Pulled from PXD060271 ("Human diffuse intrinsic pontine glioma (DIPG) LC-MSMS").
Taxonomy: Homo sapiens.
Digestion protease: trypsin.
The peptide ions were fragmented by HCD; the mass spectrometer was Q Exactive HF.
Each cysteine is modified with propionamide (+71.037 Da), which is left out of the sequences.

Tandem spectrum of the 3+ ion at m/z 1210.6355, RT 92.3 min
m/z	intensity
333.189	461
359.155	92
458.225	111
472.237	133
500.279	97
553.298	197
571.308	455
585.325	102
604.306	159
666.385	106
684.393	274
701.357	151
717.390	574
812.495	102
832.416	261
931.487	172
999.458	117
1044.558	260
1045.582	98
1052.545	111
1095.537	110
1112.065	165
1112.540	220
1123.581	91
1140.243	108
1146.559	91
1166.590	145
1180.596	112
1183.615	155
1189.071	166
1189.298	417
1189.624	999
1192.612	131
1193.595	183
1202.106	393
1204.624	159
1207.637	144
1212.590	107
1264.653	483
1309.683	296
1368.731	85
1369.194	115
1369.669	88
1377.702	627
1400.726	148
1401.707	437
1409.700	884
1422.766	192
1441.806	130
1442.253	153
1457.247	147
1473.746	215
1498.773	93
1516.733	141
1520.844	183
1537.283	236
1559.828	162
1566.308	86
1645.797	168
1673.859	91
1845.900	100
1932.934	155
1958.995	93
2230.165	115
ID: VLSAEALKPGM(+15.99)LLTGTVSSLEDHGYLVDIGVDGTR
Match confidence: 99%
Monoisotopic mass: 3628.8658 Da
Precursor mass error: +5.2 ppm
Intensity explained: 65%
Cleavages seen: 17 of 34
Source protein: Protein RRP5 homolog (PDCD11, Q14690)
Organism: Homo sapiens
Stretches of unproven order: V1-A6, P9-T14, G15-V17, S19-L20, G30-D32, G33-R35
Explained peaks:
mz,ion
333.189,y3
604.306,y6
717.390,y7
832.416,y8
931.487,y9
1044.558,y10
1207.637,y11
1264.653,y12
1401.707,y13
701.357,y13 2+
1516.733,y14
1645.797,y15
1845.900,y17
1932.934,y18
1095.537,y21 2+
1409.700,y27 2+
1473.746,y28 2+
571.308,b6
684.393,b7
812.495,b8
1183.615,b23 2+
1457.247,b28 2+
1189.624,y11-H2O
1193.595,y23-H2O 2+
1377.702,y27-CH4SO 2+
553.298,b6-H2O
666.385,b7-H2O
1189.298,p-CH4SO 3+
1204.624,p-H2O 3+
359.155,SAEA internal